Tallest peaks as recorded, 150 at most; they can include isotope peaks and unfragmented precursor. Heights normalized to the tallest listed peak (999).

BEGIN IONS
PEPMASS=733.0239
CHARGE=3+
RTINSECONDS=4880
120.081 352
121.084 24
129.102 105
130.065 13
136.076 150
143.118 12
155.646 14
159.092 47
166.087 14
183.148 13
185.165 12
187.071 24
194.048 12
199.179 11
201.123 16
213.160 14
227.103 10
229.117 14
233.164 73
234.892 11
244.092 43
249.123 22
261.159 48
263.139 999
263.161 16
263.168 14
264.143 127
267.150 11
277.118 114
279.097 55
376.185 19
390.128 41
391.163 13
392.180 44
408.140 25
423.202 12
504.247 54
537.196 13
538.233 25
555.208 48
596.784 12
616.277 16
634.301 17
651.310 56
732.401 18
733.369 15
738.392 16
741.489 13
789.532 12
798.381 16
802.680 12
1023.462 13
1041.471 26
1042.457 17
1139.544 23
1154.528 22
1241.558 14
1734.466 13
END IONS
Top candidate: LFDQFFGEGLFEYDLLPF
Confidence: very likely
Modifications: none
Theoretical neutral mass: 2196.0456 Da
Precursor mass error: +2.0 ppm
Backbone bonds with an ion: 9 of 17
Protein: Alpha-crystallin A chain (CRYAA, P02470)
Location: 22-39
Measured neutral mass: 2196.050 Da
Interpreted peaks:
| m/z | ion |
|---|---|
| 263.139 | y2 |
| 120.081 | imm. F |
| 136.076 | imm. Y |
| 264.143 | y2 isotope |
| 277.118 | internal FE |
| 233.164 | a2 |
| 651.310 | b5 |
| 279.097 | internal YD |
| 504.247 | b4 |
| 555.208 | internal FEYD |
| 261.159 | b2 |
| 392.180 | internal YDL |
| 244.092 | internal DQ |
| 390.128 | internal EYD-H2O |
| 1041.471 | b9 |
| 408.140 | internal EYD |
| 538.233 | internal FDQF |
| 121.084 | imm. F isotope |
| 187.071 | internal GE |
| 1154.528 | b10 |
| 249.123 | internal FE-CO |
| 376.185 | b3 |
| 201.123 | internal DL-CO |
| 798.381 | b6 |
| 229.117 | internal DL |
| 166.087 | y1 |
| 1023.462 | b9-H2O |
| 391.163 | internal FDQ |
| 423.202 | internal QFF |

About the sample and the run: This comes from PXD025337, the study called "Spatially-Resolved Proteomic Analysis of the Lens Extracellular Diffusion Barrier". Taxonomy: Bos taurus. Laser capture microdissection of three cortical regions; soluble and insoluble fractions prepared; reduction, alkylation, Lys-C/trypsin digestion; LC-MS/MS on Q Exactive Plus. Sample conditions: material: lens cortex (laser capture microdissected). Digestion of the proteins employed trypsin. The peptide ions were fragmented by HCD; the mass spectrometer was Q Exactive Plus.